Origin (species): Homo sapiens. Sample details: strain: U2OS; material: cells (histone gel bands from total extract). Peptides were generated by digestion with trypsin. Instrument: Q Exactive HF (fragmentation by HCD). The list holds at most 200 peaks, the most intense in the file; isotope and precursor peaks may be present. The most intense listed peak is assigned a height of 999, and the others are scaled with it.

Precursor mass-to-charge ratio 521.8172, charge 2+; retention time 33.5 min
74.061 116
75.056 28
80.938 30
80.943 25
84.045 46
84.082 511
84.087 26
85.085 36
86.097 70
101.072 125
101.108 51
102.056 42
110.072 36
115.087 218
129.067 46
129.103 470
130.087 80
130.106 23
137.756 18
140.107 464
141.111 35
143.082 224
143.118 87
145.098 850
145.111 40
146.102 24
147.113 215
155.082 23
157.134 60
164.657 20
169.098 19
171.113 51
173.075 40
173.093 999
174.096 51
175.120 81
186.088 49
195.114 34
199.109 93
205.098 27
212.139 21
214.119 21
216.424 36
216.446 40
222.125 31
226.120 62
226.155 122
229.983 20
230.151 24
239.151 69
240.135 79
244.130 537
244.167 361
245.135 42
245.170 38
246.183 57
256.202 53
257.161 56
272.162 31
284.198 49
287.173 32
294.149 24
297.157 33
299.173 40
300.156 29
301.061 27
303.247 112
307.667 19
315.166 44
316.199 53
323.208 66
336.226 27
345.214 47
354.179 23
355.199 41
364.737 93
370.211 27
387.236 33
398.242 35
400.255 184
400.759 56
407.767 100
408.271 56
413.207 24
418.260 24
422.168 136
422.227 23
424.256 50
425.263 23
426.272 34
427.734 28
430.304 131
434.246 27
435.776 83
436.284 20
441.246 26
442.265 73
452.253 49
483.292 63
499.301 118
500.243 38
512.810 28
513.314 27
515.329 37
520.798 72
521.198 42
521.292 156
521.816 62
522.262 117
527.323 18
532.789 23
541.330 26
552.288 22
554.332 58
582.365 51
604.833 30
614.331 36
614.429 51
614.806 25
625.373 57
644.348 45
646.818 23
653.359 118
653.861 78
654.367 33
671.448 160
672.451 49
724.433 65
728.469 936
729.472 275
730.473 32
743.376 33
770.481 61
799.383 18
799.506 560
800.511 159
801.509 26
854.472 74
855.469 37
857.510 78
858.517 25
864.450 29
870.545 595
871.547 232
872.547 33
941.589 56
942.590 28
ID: TAAAGGK(+56.03)K(+56.03)VK (confidence 90%)
Molecular formula: C46H83N13O14; Monoisotopic mass: 1041.6182 Da; Precursor error: +1.5 ppm; Share of listed intensity explained: 64%; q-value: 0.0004; Source protein: Histone H1.10 (H1-10, Q92522); Location: 189-198; Organism: Homo sapiens
Labelled peaks: 147.11 (y1) | 246.18 (y2) | 430.30 (y3) | 614.43 (y4) | 671.45 (y5) | 336.23 (y5^2) | 728.47 (y6) | 364.74 (y6^2) | 799.51 (y7) | 400.26 (y7^2) | 870.55 (y8) | 435.78 (y8^2) | 941.59 (y9) | 173.09 (b2) | 244.13 (b3) | 315.17 (b4) | 129.10 (y1-H2O) | 130.09 (y1-NH3) | 155.08 (b2-H2O) | 226.12 (b3-H2O) | 297.16 (b4-H2O) | 354.18 (b5-H2O) | 74.06 (a1) | 145.10 (a2) | 287.17 (a4) | 512.81 (parent-H2O^2) | 521.82 (parent^2) | 101.07 (internal AG-CO) | 115.09 (internal AA-CO) | 129.07 (internal AG) | 143.08 (internal AA) | 186.09 (internal AGG) | 214.12 (internal AAA) | 256.20 (internal K(+56.03)V-CO) | 284.20 (internal K(+56.03)V) | 299.17 (internal GGK(+56.03)) | 370.21 (internal AGGK(+56.03)) | 426.27 (internal GK(+56.03)K(+56.03)) | 483.29 (internal GGK(+56.03)K(+56.03)) | 84.08 (imm K-NH3) | 101.11 (imm K) | 85.09 (imm K-NH3 isotope) | 130.11 (y1-H2O isotope) | 146.10 (a2 isotope) | 174.10 (b2 isotope) | 245.14 (b3 isotope) | 400.76 (y7^2 isotope) | 513.31 (parent-H2O^2 isotope) | 672.45 (y5 isotope) | 729.47 (y6 isotope) | 730.47 (y6 2nd isotope) | 800.51 (y7 isotope) | 801.51 (y7 2nd isotope) | 871.55 (y8 isotope) | 872.55 (y8 2nd isotope) | 942.59 (y9 isotope)